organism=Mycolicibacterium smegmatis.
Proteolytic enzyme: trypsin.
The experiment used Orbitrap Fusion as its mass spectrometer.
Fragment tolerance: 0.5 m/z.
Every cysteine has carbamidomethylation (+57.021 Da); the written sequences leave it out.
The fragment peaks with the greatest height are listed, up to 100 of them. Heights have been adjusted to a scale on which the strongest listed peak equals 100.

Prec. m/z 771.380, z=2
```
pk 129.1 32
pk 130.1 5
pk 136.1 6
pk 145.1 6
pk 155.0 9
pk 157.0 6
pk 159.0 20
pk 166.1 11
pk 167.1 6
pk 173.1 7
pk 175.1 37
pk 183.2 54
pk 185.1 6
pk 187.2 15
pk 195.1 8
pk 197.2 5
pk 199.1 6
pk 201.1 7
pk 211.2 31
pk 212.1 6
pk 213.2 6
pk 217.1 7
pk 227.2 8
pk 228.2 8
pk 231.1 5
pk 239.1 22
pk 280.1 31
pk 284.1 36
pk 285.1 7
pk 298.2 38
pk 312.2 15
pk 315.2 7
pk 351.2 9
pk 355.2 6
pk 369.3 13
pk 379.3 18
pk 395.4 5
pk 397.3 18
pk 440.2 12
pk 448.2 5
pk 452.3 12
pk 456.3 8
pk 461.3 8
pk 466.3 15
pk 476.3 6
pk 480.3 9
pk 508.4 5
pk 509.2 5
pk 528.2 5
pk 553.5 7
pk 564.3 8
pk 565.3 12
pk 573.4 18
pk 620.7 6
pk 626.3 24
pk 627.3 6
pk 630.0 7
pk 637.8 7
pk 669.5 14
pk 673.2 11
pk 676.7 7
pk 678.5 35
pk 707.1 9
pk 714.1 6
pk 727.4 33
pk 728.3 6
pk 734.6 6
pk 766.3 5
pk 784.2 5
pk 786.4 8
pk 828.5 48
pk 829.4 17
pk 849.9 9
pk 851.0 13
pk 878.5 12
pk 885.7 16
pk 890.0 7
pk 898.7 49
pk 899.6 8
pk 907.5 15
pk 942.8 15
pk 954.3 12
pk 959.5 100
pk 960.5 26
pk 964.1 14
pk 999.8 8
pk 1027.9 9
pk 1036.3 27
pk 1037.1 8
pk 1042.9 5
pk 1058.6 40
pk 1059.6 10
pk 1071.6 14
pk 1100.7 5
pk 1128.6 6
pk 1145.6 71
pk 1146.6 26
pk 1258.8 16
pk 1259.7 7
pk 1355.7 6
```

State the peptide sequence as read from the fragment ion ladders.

Precursor m/z = 771.380, charge = 2+, neutral mass = 1540.745 Da.

For the y series, read from the C-terminus and start from water plus a proton (19.018):
y1 175.1: +156.1 = R
y2 312.2: +137.1 = H
y3 440.2: +128.0 = K/Q
y4 626.3: +186.1 = W
y5 727.4: +101.1 = T
y6 828.5: +101.1 = T
y7 959.5: +131.0 = M
y8 1058.6: +99.1 = V
y9 1145.6: +87.0 = S
y10 1258.8: +113.2 = L/I
y11 1355.7: +96.9 = P
Beyond the last y ion, up to the whole peptide (MH+): 186.1 = maybe W, or A + D, or E + G, or S + V; order not shown

b series, read from the N-terminus, beginning at a proton (1.007):
b(n) 187.2: +186.2 = maybe W, or A + D, or E + G, or S + V; order not shown
b(n) 284.1: +96.9 = P
b(n) 397.3: +113.2 = L/I

Putting the steps together: [186.2]PLSVMTTW(K/Q)HR. This is not a full sequence. I and L are not distinguished.

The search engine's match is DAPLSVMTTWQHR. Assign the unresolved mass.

186.2: DA, 186.064 by calculation
Total: 1540.746 Da calculated, 1540.745 Da from the precursor.

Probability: 99%
Ions assigned: y7 at 959.5; y9 at 1145.6; y6 at 828.5; y8 at 1058.6; y1 at 175.1; b3 at 284.1; y11^2+ at 678.5; y5 at 727.4; y9 M+1 at 1146.6; y7 M+1 at 960.5; y4 at 626.3; b4 at 397.3; y9^2+ at 573.4; b4-H2O at 379.3; y6 M+1 at 829.4; y10 at 1258.8; y2 at 312.2; b5-H2O at 466.3; b2 at 187.2; y11-H2O^2+ at 669.5; a4 at 369.3; b6-H2O at 565.3; y3 at 440.2; y8 M+1 at 1059.6; y7^2+ at 480.3; a5 at 456.3; y10^2+ at 630.0; y10 M+1 at 1259.7; y9-NH3 at 1128.6; y4 M+1 at 627.3; y11 at 1355.7; y5 M+1 at 728.3